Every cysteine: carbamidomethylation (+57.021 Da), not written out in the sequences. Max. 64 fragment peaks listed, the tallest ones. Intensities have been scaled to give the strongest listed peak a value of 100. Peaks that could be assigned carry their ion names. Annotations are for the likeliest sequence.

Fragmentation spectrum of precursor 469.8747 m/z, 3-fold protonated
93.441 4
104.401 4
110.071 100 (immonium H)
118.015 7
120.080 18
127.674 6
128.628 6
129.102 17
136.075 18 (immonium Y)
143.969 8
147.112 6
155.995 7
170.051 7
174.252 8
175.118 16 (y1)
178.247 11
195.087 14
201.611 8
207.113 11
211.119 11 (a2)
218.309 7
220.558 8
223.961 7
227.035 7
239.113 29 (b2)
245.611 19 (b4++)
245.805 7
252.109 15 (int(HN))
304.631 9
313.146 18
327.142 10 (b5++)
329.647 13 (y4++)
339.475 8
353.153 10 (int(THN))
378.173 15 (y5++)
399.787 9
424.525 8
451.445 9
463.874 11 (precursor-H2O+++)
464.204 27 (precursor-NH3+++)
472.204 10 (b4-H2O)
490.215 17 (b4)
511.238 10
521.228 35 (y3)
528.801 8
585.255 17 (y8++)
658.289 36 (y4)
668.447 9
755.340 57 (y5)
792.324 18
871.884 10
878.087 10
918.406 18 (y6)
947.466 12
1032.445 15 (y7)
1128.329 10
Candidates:
1. HTHNYPHCWR: 99%
Chemical formula: C62H82N22O15S
Calculated monoisotopic mass: 1406.6051 Da
Mass error: -2.0 ppm
Matched intensity: 60%
Bond coverage: 7 of 9
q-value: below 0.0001
Order taken from the database: H1-T2, C8-W9

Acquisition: The sample analysed here came from Prevotella intermedia ATCC 25611 = DSM 20706. The sample: strain: ATCC 25611. Digestion was done with trypsin. Mass spectrometer used: Orbitrap Fusion Lumos.